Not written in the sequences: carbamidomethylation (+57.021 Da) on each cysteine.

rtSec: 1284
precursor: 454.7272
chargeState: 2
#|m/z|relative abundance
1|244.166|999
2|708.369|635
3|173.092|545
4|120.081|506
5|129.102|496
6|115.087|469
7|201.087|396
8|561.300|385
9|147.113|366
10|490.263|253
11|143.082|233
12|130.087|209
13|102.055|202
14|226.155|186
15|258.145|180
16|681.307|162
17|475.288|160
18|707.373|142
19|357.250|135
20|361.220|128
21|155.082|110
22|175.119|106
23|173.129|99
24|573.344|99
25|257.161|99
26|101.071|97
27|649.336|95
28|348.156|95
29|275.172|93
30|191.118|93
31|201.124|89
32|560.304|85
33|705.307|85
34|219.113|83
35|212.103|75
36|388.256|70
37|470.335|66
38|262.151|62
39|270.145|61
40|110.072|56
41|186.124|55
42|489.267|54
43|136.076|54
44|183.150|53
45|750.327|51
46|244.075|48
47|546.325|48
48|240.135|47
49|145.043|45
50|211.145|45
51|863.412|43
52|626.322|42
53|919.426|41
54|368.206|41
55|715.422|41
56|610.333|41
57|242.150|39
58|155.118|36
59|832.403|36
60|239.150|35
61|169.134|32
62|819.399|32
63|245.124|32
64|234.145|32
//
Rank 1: AEFAERSV 95%
Modified residues: none | Formula: C39H61N11O14 | Theoretical neutral mass: 907.4399 Da | Share of listed intensity explained: 33% | Neutral mass: 907.440 Da
Annotation:
361.220  y3+
490.263  y4+
561.300  y5+
708.369  y6+
201.087  b2+
348.156  b3+
819.399  y7-H2O+
173.092  a2+
102.055  imm(E)
120.081  imm(F)

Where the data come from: Species in the dataset: Homo sapiens and Mycobacterium tuberculosis H37Rv. The sample: material: exhaled breath condensate; extract: total protein, trypsin digest. For digestion, trypsin was used. The mass spectrometer was Q Exactive HF-X.